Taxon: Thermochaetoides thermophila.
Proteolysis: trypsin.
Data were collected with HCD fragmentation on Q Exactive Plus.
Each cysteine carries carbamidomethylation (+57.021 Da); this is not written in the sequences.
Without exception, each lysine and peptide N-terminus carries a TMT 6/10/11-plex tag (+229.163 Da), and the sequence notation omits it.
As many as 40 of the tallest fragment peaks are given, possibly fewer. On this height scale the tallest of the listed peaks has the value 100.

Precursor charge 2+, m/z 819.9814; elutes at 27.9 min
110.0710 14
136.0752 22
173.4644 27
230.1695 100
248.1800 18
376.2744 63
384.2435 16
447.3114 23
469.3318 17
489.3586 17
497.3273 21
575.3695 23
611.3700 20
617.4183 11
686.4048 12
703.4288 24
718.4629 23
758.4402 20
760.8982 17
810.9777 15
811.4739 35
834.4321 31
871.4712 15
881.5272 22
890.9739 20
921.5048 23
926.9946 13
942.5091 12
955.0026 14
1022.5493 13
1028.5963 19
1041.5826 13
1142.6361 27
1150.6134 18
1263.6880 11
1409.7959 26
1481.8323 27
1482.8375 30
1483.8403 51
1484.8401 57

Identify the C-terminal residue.
K (lysine).

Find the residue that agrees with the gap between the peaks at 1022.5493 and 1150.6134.
Spacing 128.0641 -> glutamine (Q), residue mass 128.0586.

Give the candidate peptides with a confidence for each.
PGINFYTQLK [very high, 99%]

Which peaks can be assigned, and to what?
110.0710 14 ?
136.0752 22 imm. Y
173.4644 27 ?
230.1695 100 tag ion
248.1800 18 ?
376.2744 63 y1
384.2435 16 b2
447.3114 23 ?
469.3318 17 a3
489.3586 17 y2
497.3273 21 b3
575.3695 23 ?
611.3700 20 b4
617.4183 11 y3
686.4048 12 ?
703.4288 24 ?
718.4629 23 y4
758.4402 20 b5
760.8982 17 ?
810.9777 15 parent-H2O(2+)
811.4739 35 parent-NH3(2+)
834.4321 31 ?
871.4712 15 ?
881.5272 22 y5
890.9739 20 ?
921.5048 23 b6
926.9946 13 ?
942.5091 12 ?
955.0026 14 ?
1022.5493 13 b7
1028.5963 19 y6
1041.5826 13 ?
1142.6361 27 y7
1150.6134 18 b8
1263.6880 11 b9
1409.7959 26 ?
1481.8323 27 ?
1482.8375 30 ?
1483.8403 51 ?
1484.8401 57 ?

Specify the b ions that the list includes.
b2, b3, b4, b5, b6, b7, b8 and b9.

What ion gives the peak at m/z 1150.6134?
m/z 1150.6134 is assigned as b8, that is, the first 8 residues (PGINFYTQ), charge 1+.

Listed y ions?
y1, y2, y3, y4, y5, y6 and y7.